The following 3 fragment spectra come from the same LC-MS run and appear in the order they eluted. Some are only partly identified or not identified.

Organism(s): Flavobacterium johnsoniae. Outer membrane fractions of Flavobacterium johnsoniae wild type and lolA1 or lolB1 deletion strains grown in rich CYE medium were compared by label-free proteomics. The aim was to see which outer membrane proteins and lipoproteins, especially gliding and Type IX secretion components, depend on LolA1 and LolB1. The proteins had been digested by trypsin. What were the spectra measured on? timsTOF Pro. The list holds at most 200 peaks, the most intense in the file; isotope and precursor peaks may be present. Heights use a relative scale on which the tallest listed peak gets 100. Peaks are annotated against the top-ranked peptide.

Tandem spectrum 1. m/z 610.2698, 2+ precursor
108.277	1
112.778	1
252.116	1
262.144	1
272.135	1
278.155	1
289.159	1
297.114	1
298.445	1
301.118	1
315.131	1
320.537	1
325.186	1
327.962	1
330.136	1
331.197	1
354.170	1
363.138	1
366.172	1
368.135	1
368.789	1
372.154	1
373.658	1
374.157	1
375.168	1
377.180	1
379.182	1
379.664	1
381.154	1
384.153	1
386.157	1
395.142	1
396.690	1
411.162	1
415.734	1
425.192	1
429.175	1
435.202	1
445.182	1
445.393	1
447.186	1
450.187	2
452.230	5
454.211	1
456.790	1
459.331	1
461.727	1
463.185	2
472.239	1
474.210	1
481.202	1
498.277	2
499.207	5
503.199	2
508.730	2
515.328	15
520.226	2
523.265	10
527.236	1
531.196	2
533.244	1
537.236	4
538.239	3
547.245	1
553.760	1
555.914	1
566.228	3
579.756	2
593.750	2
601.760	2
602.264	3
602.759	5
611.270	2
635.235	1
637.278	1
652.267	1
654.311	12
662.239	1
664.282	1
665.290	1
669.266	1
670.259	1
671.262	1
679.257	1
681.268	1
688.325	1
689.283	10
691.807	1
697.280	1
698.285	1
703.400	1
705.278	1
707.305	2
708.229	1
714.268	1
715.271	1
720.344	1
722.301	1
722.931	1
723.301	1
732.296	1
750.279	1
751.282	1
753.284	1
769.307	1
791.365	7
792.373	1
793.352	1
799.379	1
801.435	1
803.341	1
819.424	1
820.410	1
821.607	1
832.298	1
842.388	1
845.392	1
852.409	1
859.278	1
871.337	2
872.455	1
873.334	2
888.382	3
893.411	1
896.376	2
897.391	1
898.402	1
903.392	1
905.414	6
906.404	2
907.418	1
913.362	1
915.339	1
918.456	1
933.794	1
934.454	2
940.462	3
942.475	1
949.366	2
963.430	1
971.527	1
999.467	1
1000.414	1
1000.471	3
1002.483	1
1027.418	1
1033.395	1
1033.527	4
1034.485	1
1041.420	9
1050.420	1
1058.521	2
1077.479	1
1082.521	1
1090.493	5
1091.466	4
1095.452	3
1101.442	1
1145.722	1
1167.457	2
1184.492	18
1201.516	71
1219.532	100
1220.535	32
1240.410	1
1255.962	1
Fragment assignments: 272.135 is y2-NH3, 289.159 is y2, 315.131 is b3, 411.162 is b4-H2O, 429.175 is b4, 435.202 is y3-NH3, 452.230 is y3, 508.730 is y8-NH3++, 523.265 is y4, 537.236 is y9-NH3++, 538.239 is a5, 566.228 is b5, 601.760 is parent-NH3++, 602.264 is parent-NH3++ isotope, 637.278 is y5-NH3, 654.311 is y5, 679.257 is b6-H2O, 697.280 is b6, 698.285 is b6 isotope, 791.365 is y6, 792.373 is y6 isotope, 888.382 is y7-NH3, 905.414 is y7, 913.362 is b8-H2O, 1027.418 is b9-H2O, 1090.493 is y9, 1219.532 is parent, 1220.535 is parent isotope
Putative IDs:
1. Q[+0.9840]GQNHMAYNR - 0.60
2. QGQ[+0.9840]NHMAYNR - 0.20
3. QGQNHMAYNR picked at isotope +1 - 0.15

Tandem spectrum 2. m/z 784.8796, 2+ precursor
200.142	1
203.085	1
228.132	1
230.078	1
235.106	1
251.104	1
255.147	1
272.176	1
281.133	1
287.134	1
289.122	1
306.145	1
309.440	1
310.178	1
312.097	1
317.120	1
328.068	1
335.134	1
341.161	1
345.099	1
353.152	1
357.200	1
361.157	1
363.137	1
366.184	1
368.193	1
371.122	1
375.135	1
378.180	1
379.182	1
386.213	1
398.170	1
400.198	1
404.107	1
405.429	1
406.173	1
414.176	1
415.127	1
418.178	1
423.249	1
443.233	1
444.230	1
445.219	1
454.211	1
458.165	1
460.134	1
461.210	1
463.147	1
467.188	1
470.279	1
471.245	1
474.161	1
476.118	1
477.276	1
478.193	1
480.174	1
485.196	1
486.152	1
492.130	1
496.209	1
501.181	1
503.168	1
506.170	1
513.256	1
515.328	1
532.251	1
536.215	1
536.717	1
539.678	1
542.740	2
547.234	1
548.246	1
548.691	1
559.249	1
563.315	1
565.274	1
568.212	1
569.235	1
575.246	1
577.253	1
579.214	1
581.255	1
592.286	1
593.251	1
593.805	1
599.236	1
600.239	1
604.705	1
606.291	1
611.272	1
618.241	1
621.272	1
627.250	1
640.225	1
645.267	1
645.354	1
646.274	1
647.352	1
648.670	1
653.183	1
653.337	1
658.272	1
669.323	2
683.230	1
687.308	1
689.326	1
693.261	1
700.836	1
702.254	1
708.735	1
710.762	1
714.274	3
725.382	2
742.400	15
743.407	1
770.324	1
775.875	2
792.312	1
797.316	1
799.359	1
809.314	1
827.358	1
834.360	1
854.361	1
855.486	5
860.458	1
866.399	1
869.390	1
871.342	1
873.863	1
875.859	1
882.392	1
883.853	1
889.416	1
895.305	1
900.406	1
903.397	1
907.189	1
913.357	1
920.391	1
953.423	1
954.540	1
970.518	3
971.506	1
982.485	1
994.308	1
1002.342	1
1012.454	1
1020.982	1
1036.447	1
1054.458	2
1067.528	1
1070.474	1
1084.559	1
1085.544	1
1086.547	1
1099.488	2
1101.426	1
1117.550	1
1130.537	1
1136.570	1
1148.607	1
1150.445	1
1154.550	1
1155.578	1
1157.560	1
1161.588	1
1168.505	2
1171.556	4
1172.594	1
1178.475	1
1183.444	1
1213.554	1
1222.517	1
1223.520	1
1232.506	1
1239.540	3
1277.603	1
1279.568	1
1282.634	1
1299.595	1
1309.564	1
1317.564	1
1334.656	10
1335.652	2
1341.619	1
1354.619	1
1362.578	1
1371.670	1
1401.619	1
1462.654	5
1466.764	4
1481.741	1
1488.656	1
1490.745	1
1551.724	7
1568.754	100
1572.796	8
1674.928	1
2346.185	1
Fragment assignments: 235.106 is b2, 255.147 is y2-NH3, 272.176 is y2, 386.213 is y3, 398.170 is b3, 467.188 is b4-H2O, 470.279 is LPMK internal, 480.174 is YSND internal, 485.196 is b4, 592.286 is b10++, 645.354 is y5, 714.274 is b6, 725.382 is y6-NH3, 742.400 is y6, 743.407 is y6 isotope, 775.875 is parent-H2O++, 799.359 is a7, 827.358 is b7, 855.486 is y7, 970.518 is y8, 1067.528 is y9-NH3, 1084.559 is y9, 1154.550 is y10-NH3, 1279.568 is b11-H2O, 1334.656 is y11, 1335.652 is y11 isotope, 1481.741 is y12, 1568.754 is parent
Putative IDs:
1. SFYSNDLPMKNPR - 0.90
Mods: none; Elemental formula: C69H105N19O21S

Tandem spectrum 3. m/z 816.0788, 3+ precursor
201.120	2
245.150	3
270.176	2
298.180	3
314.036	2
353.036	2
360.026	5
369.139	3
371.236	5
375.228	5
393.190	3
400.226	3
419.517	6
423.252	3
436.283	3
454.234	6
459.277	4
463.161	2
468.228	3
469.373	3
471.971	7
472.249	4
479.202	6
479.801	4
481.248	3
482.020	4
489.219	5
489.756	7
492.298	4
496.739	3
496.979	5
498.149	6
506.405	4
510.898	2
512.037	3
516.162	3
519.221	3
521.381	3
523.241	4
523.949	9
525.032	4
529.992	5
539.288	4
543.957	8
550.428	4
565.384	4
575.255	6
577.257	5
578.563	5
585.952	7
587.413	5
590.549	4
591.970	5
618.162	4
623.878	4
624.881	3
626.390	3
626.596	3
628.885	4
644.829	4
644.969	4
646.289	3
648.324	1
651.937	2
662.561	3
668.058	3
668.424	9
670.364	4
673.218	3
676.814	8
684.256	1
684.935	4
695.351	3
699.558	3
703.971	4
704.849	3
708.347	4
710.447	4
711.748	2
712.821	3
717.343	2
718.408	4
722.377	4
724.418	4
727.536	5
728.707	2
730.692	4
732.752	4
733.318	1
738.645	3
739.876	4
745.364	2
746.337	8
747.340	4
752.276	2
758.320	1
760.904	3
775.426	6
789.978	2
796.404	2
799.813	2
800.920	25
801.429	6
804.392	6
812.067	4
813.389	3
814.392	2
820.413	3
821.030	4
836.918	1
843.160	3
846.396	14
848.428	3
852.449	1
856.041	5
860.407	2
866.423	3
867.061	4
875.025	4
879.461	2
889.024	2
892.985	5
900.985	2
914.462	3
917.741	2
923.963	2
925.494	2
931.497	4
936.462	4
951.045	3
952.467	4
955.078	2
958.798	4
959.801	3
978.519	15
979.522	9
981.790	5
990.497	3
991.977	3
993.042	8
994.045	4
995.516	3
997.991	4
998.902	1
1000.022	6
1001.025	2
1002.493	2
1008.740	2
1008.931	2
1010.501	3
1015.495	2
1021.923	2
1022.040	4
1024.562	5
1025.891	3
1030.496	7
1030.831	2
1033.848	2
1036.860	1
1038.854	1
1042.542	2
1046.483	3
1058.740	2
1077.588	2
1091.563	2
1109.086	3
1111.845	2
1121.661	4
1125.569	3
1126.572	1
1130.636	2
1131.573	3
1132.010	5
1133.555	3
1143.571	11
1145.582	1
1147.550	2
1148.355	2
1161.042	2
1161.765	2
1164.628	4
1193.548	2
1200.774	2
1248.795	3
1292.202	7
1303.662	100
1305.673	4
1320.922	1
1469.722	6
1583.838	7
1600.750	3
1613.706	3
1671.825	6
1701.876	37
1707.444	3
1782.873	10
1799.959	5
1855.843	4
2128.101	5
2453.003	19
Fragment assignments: 375.228 is y3, 481.248 is y8-NH3++, 489.756 is y8++, 539.288 is y9++, 575.255 is b6, 646.289 is b7, 722.377 is y6, 745.364 is b8, 800.920 is y14++, 801.429 is y14++ isotope, 846.396 is b9, 900.985 is y16++, 978.519 is y8, 979.522 is y8 isotope, 993.042 is y18++, 1002.493 is a11, 1030.496 is b11, 1077.588 is y9, 1125.569 is b12-H2O, 1126.572 is b12-H2O isotope, 1143.571 is b12, 1303.662 is y11, 1583.838 is y14-NH3, 1701.876 is y15
Putative IDs:
1. TDMGGIAVTPSIPEVQQEFASLR - 0.60